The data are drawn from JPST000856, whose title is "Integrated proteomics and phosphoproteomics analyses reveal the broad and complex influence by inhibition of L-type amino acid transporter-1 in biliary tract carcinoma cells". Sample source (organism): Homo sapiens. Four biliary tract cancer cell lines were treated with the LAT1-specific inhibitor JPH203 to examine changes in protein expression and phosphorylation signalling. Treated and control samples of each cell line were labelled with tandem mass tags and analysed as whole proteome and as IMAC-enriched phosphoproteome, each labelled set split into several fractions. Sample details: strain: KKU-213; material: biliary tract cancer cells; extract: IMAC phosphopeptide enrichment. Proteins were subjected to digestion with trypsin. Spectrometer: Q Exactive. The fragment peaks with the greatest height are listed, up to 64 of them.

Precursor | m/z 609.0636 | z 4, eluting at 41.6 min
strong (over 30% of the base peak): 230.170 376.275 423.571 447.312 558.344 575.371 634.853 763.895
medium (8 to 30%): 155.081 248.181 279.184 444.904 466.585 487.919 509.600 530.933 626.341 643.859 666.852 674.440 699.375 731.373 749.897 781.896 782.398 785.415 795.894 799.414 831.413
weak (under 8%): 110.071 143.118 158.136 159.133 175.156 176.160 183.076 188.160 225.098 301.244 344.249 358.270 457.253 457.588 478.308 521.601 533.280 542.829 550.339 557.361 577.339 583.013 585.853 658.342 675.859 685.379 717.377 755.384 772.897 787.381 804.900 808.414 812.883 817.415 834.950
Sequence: [TMT6plex]-RK[TMT6plex]M[Oxidation]EES[Phospho]DEEAVQAK[TMT6plex] - 99%
Mods: a TMT 6/10/11-plex tag on the N-terminus, a TMT 6/10/11-plex tag on K2, oxidation on M3, phosphorylation on S6 and a TMT 6/10/11-plex tag on K14
Calculated mass: 2432.2227 Da
Mass error: +1.1 ppm
From protein: Lysine-specific demethylase 2A (KDM2A, Q9Y2K7)
Location: 687-700
Order not shown by the fragments: R1-A10
Annotation: tag ion at 230.170 | a1 at 358.270 | y1 at 376.275 | y2 at 447.312 | y3-H2O at 557.361 | y3-NH3 at 558.344 | y3 at 575.371 | b7-H3PO4++ at 666.852 | y4 at 674.440 | b8-H3PO4++ at 731.373 | b9-H3PO4++ at 795.894 | b10-H3PO4++ at 831.413